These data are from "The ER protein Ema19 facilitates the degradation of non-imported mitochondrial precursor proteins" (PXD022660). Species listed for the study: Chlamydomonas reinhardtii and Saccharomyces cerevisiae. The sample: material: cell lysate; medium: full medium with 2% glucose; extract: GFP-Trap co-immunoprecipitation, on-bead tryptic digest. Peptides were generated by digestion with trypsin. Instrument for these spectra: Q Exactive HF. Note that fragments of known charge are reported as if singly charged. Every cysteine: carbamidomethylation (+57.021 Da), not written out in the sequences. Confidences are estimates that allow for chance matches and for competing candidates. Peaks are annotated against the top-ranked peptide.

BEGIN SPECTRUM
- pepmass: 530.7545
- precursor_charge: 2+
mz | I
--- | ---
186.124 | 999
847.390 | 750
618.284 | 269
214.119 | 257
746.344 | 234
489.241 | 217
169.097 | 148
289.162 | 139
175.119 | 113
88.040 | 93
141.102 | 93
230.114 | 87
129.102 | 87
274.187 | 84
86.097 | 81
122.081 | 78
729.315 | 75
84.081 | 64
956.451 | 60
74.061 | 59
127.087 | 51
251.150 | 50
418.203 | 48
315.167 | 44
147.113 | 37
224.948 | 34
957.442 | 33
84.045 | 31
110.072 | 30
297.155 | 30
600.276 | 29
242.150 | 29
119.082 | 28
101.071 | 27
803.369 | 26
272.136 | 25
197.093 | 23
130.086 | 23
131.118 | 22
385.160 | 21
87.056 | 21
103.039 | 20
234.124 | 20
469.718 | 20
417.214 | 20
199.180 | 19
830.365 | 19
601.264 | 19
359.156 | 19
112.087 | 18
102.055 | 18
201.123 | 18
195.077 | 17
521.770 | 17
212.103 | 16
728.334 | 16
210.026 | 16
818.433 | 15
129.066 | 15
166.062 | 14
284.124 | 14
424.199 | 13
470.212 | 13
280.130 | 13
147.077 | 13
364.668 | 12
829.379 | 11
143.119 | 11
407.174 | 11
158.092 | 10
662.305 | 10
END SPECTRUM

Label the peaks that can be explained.
a2 186.124 | y7 847.390 | y5 618.284 | b2 214.119 | y6 746.344 | y4 489.241 | y2 289.162 | y1 175.119 | internal TQ 230.114 | y6-NH3 729.315 | imm. T 74.061 | y3 418.203 | b3 315.167 | imm. E-H2O 84.045 | b3-H2O 297.155 | y5-H2O 600.276 | imm. Q 101.071 | y2-NH3 272.136 | b2-NH3 197.093 | a1 87.056 | y7-NH3 830.365 | y5-NH3 601.264 | internal TQE 359.156 | imm. R-NH3 112.087 | imm. E 102.055 | internal VT 201.123 | internal TQ-H2O 212.103 | y6-H2O 728.334 | y7^2 424.199 | y6-H2O^2 364.668 | y7-H2O 829.379 | y1-NH3 158.092

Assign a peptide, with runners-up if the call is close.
{"NVTQEAENR": "high, 99%"}

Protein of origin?
Chitobiosyldiphosphodolichol beta-mannosyltransferase (ALG1, P16661, Saccharomyces cerevisiae), residues 425 to 433.

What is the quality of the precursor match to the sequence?
With a calculated m/z of 530.7545, the error comes to -0.1 ppm.